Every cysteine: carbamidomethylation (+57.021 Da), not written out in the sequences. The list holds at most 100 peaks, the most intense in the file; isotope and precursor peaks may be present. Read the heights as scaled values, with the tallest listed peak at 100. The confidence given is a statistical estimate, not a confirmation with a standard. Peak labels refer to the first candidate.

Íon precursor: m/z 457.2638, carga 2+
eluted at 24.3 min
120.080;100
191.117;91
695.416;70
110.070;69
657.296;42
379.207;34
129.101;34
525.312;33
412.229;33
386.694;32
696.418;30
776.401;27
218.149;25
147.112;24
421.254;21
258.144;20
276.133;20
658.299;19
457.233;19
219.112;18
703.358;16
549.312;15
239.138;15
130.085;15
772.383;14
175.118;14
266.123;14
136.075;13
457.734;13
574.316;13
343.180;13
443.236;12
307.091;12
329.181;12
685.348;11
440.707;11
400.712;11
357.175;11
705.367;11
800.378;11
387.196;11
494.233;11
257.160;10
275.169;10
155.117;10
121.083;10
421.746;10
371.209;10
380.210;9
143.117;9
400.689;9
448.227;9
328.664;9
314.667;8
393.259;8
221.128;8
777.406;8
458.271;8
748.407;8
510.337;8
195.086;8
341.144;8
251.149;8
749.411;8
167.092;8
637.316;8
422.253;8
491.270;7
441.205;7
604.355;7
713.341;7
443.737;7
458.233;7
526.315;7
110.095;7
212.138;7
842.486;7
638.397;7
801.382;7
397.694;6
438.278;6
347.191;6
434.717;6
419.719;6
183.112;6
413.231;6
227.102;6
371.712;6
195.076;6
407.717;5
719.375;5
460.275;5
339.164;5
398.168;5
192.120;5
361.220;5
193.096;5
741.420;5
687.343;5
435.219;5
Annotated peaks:
  120.080 immonium F
  191.117 a2+
  695.416 y6+
  110.070 immonium H
  379.207 int. LHQ
  129.101 y1-H2O+
  525.312 y4+
  412.229 y3+
  696.418 y6+ isotope
  147.112 y1+
  421.254 int. GILH
  258.144 y2-NH3+
  276.133 b3+
  219.112 b2+
  130.085 y1-NH3+
  266.123 int. HQ
  257.160 y2-H2O+
  275.169 y2+
  121.083 immonium F isotope
  421.746 y7++
  371.209 b4-H2O+
  380.210 int. LHQ isotope
  251.149 int. LH
  526.315 y4+ isotope
  842.486 y7+
  638.397 y5+
  413.231 y3+ isotope
  192.120 a2+ isotope
Ranking:
1. AFGILHQK	very strong
Chemical formula: C43H68N12O10
Bond coverage: 7 of 7
Source protein: RemC Candidate alpha-glycosyltransferase Glycosyltransferase family 4 (remC, A5FNG2)
Position in protein: 190-197
Taxon: Flavobacterium johnsoniae
Observed mass: 912.513 Da
Order not shown by the fragments: none

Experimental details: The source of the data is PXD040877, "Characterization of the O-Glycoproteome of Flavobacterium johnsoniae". Biological source: Flavobacterium johnsoniae UW101. Sample details: strain: UW101; material: soluble fraction; extract: SDS-PAGE gel bands, trypsin digest. The digestion used trypsin. Acquisition instrument: Orbitrap Fusion Lumos.